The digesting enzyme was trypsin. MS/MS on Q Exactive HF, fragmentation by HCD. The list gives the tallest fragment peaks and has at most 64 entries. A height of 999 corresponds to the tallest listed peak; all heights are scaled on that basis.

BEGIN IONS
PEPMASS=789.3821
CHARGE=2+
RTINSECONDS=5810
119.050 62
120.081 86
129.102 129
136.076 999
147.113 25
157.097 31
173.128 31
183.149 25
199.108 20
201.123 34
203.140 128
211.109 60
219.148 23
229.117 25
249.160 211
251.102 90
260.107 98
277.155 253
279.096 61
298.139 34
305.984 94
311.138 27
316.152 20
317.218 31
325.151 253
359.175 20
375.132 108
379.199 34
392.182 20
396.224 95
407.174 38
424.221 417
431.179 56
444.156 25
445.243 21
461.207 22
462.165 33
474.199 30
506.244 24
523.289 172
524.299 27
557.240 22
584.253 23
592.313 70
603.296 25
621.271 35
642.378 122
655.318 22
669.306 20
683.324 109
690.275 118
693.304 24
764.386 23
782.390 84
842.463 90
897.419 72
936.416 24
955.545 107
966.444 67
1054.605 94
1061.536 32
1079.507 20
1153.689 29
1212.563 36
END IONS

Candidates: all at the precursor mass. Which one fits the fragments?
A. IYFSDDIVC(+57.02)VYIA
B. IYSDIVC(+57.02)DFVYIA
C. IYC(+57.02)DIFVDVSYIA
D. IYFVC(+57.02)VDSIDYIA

D, which is IYFVC(+57.02)VDSIDYIA. A count of matched b and y ions gives 4 for A, 3 for B, 3 for C and 8 for D.

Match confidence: 99%
Fragment assignments:
120.081	imm(F)
136.076	imm(Y)
173.128	int(SI-CO)
201.123	int(SI)
203.140	y2
229.117	int(ID)
249.160	a2
251.102	int(DY-CO)
260.107	int(VC(+57.02))
277.155	b2
279.096	int(DY)
298.139	int(DSI-H2O)
311.138	int(YF)
316.152	int(DSI)
359.175	int(VC(+57.02)V)
375.132	int(C(+57.02)VD)
392.182	int(IDY)
396.224	a3
407.174	int(FVC(+57.02))
424.221	b3
431.179	int(DSID)
462.165	int(C(+57.02)VDS)
474.199	int(VC(+57.02)VD)
506.244	int(FVC(+57.02)V)
523.289	b4
683.324	b5
764.386	b6-H2O
782.390	b6
897.419	b7
966.444	b8-H2O
1212.563	b10